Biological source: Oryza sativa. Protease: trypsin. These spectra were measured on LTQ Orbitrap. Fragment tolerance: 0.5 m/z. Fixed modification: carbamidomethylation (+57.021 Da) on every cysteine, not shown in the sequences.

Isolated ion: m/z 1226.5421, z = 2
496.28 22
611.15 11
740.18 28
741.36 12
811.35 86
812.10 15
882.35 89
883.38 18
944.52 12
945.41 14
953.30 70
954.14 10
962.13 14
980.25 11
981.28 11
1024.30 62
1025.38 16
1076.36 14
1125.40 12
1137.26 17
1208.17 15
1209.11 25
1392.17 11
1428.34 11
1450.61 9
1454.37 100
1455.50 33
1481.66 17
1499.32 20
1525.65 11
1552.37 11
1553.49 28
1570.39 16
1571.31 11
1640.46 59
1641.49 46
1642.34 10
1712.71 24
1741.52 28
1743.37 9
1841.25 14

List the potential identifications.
{"DSVFDFTSVDDSLAAAAEDSSFR": "99%"}

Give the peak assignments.
y(4) 496.28 | y(5) 611.15 | y(6) 740.18 | y(7) 811.35 | y(8) 882.35 | y(9) 953.30 | y(10) 1024.30 | y(11) 1137.26 | y(14) 1454.37 | y(15) 1553.49 | y(16) 1640.46 | y(17) 1741.52 | y(21)^2+ 1125.40 | b(13) 1428.34 | b(14) 1499.32 | b(15) 1570.39 | b(17) 1712.71 | b(9)-H2O 980.25 | b(15)-H2O 1552.37 | y(6) isotope 741.36 | y(8) isotope 883.38 | y(9) isotope 954.14 | y(10) isotope 1025.38 | y(14) isotope 1455.50 | b(15) isotope 1571.31

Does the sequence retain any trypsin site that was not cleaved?
No missed cleavages.

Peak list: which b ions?
b13, b14, b15 and b17.